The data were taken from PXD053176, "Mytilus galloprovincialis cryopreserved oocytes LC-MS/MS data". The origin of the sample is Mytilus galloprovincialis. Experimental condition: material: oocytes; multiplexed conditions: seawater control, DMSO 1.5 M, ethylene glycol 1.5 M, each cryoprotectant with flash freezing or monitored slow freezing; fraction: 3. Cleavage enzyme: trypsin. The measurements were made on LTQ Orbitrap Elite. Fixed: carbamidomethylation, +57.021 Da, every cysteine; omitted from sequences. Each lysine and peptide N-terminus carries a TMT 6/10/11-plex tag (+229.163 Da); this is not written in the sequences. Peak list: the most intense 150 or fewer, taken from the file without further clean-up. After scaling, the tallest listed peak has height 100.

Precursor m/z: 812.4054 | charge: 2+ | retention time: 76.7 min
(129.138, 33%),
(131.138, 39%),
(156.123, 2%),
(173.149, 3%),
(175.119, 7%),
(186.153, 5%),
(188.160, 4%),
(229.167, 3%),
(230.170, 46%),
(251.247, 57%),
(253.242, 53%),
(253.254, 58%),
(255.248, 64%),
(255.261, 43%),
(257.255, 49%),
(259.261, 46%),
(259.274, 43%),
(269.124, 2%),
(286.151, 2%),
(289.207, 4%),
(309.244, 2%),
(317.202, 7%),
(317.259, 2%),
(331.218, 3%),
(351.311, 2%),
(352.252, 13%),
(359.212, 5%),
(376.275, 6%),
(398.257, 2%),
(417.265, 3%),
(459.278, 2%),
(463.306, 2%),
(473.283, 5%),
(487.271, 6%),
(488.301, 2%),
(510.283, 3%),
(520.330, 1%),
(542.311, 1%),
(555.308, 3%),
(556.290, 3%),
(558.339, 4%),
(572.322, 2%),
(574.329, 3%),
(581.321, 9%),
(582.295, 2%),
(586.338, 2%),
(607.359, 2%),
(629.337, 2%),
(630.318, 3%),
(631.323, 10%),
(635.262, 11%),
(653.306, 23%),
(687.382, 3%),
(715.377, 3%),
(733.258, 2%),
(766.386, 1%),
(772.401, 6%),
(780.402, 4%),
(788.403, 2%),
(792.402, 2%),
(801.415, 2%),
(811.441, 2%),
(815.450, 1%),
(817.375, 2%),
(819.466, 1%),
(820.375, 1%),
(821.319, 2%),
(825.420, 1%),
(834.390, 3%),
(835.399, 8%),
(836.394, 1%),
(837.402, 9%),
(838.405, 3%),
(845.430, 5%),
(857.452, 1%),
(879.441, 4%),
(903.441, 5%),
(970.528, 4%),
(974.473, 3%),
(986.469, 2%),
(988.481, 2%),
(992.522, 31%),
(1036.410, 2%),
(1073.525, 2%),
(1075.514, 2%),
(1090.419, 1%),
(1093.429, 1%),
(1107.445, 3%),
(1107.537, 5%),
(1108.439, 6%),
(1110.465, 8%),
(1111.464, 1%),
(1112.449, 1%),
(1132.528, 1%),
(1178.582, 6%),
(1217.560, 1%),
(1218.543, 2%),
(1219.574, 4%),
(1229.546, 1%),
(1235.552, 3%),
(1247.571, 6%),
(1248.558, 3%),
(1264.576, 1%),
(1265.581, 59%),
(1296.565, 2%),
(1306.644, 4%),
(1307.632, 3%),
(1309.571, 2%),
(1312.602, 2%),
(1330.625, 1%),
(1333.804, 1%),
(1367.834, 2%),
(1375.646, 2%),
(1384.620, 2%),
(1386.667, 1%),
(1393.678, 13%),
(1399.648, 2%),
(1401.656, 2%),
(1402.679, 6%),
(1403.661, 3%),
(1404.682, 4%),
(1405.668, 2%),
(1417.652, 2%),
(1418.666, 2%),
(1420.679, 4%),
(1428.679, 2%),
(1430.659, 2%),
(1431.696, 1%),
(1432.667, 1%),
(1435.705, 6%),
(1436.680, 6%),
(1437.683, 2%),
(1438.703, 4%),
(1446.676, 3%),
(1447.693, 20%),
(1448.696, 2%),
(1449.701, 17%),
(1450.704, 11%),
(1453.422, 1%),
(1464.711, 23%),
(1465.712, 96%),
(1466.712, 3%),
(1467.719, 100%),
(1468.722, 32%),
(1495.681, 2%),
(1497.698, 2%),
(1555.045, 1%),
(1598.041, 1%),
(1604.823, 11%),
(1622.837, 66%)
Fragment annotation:
175.119  y1 +R
473.283  y4 +AVQ
574.329  y5 +T
1265.581  y11
359.212  b1 +E
487.271  b2 +Q
586.338  b3 +V
715.377  b4 +E
772.401  b5 +G
903.441  b6 +M
1449.701  b11
286.151  y2-17
788.403  y7-64
834.390  y7-18
845.430  y8-64
974.473  y9-64
1247.571  y11-18
1248.558  y11-17
1432.667  b11-17
331.218  a1
459.278  a2
558.339  a3
687.382  a4
780.402  prec-64^2
230.170  whole tag
129.138  reporter ion
131.138  reporter ion
1450.704  b11+i
Candidates, best first:
- EQVEGMM[+15.9949]TAVQR [80%]
- EQVEGM[+15.9949]MTAVQR [5%]
The doubt is over which residue is modified.
Protein: Cadherin EGF LAG seven-pass G-type receptor 1 (MGAL_10B058960, A0A8B6F1B6)
Location: 3075-3086
Measured neutral mass: 1622.796 Da